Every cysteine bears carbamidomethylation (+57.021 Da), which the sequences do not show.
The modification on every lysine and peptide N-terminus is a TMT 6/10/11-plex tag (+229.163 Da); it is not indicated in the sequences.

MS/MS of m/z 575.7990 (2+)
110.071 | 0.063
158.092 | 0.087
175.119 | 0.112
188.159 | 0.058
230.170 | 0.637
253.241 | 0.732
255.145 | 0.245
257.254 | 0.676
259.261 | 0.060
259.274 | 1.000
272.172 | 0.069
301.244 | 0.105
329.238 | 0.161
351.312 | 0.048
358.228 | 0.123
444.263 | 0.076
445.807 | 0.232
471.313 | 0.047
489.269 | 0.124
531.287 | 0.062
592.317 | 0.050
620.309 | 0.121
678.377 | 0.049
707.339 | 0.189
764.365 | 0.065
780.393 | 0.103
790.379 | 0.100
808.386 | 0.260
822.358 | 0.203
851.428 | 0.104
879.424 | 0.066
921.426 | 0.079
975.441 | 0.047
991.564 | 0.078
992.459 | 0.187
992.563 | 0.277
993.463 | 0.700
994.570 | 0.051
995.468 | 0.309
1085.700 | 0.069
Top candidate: VCMSTAPR (near certain)
Modifications: only the fixed ones
Precursor mass error: -0.3 ppm
Cleavages seen: 7 of 7
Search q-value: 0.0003
Protein: Nesprin-1 (MGAL_10B088968, A0A8B6F2T3)
Organism: Mytilus galloprovincialis
Residues whose order the peaks leave open: none
Annotated peaks: tag ion = 230.170, b5 = 808.386, y2-NH3 = 255.145, y7 = 822.358, b4 = 707.339, b1 = 329.238, b2 = 489.269, b3 = 620.309, y1 = 175.119, a1 = 301.244, a6 = 851.428, a5 = 780.393, b5-H2O = 790.379, y1-NH3 = 158.092, y2 = 272.172, b6 = 879.424, y5 = 531.287, a3 = 592.317

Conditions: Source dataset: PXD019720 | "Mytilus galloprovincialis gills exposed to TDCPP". The biological source of the sample is Mytilus galloprovincialis. Recorded for this sample: run type: fraction series; material: gills; mixed conditions: control, solvent control (acetone) and TDCPP 10 µg/L at 7 and 28 days; extract: high pH reversed-phase peptide fraction; fraction: fraction 6. The digesting enzyme was trypsin. Acquired on LTQ Orbitrap Elite.